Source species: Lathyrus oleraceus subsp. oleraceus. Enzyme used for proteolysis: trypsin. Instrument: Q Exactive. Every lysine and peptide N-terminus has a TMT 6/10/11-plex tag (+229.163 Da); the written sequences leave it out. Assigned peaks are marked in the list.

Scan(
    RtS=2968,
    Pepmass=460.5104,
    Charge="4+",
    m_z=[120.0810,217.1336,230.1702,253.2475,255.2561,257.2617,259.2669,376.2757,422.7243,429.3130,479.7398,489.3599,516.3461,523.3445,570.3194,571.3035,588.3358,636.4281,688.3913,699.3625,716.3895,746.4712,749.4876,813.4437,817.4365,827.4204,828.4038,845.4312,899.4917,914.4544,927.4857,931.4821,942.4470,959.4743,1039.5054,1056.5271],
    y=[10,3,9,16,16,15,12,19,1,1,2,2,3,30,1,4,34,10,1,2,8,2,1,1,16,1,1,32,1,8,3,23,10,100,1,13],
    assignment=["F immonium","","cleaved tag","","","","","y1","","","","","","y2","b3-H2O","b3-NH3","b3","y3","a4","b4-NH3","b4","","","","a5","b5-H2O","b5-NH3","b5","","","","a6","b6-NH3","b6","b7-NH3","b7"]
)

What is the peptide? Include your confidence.
RSDQENPFIFK
P(correct): 99%

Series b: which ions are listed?
b3, b4, b5, b6 and b7.

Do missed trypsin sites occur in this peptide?
1 left uncut: after R1.

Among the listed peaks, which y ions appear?
y1, y2 and y3.